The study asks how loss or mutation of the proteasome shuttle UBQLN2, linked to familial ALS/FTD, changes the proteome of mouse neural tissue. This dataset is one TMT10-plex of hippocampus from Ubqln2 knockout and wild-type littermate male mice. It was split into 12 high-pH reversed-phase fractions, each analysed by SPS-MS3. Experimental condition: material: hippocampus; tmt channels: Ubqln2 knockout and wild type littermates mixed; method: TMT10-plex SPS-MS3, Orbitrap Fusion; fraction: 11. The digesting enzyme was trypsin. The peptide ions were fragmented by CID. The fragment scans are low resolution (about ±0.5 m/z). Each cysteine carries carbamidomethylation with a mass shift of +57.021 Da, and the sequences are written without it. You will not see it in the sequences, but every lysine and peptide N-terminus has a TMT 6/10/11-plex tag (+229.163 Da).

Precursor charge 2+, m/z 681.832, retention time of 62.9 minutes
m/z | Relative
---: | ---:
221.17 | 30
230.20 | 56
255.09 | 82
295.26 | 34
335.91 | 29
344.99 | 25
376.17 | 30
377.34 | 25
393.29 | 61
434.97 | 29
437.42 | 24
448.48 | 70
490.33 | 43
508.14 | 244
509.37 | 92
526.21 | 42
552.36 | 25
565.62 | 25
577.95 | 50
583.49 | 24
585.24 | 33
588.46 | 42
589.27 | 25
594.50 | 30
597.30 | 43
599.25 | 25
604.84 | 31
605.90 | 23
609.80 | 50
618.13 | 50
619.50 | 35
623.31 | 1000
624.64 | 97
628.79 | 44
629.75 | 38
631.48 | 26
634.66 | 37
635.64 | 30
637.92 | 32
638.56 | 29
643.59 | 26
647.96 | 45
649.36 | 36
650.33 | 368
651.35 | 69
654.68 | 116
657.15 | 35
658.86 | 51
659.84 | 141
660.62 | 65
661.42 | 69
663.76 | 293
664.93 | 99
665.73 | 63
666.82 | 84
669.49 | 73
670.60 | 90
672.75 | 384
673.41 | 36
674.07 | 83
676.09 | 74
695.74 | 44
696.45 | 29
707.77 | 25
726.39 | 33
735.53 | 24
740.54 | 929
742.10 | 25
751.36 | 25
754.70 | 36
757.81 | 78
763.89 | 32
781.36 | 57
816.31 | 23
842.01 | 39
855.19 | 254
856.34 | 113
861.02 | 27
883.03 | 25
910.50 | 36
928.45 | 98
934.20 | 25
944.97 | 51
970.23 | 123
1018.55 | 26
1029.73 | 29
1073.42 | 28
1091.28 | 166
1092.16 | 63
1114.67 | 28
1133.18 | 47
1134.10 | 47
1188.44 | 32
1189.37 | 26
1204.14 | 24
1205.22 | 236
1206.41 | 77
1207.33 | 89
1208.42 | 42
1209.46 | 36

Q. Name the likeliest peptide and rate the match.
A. YDDGTFYPR
Assignment confidence: 0.99

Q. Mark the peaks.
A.
623.31	b(3)+
740.54	y(6)+
672.75	precursor-H2O++
855.19	y(7)+
508.14	b(2)+
1091.28	b(7)+
970.23	y(8)+
856.34	y(7)+ 13C
928.45	b(6)+
255.09	y(2)-NH3+
1092.16	b(7)+ 13C
781.36	b(5)+
1188.44	b(8)+
1073.42	b(7)-H2O+
1189.37	b(8)+ 13C

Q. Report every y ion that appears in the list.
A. y6, y7 and y8.

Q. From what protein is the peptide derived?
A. Phosphatidylinositol 3,4,5-trisphosphate-dependent Rac exchanger 2 protein (PREX2, Q70Z35, Homo sapiens), residues 464 to 472 (not unique: other genes encoding it, 1).

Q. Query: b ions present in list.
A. b2, b3, b5, b6, b7 and b8.